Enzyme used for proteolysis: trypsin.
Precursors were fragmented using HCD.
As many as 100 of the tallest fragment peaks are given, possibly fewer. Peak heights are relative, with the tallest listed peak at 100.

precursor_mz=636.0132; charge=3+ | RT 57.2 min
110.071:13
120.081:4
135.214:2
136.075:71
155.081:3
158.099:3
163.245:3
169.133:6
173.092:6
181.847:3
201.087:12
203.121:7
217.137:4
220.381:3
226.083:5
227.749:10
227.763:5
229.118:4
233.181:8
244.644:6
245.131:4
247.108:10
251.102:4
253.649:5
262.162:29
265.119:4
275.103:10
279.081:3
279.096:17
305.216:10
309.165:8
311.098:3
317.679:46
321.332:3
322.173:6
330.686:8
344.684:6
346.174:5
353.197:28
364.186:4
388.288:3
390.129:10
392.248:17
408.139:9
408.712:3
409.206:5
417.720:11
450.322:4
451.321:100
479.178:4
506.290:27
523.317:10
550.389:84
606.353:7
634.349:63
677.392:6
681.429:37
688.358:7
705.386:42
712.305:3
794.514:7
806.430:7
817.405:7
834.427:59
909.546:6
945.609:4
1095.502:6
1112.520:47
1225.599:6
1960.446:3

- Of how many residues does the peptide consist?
  Number of residues: 11.

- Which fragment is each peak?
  {"451.32": "y1", "550.39": "y2", "681.43": "y3", "794.51": "y4", "909.55": "y5", "392.25": "b1", "506.29": "b2", "634.35": "b3", "705.39": "b4", "834.43": "b5", "1112.52": "b7", "1225.60": "b8", "688.36": "b4-17", "817.41": "b5-17", "1095.50": "b7-17", "606.35": "a3", "677.39": "a4", "806.43": "a5", "173.09": "internal AE-28", "201.09": "internal AE", "217.14": "internal LM-28", "229.12": "internal DL", "245.13": "internal LM", "251.10": "internal YD-28", "279.10": "internal YD", "390.13": "internal EYD-18", "408.14": "internal EYD", "479.18": "internal AEYD", "136.08": "imm(Y)", "305.22": "intact tag"}

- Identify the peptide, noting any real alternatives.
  {"[TMTpro]-SNQAEYDLMVK[TMTpro]": "99%"}

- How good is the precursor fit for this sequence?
  From the calculated m/z, 636.0127, an error of +0.8 ppm follows.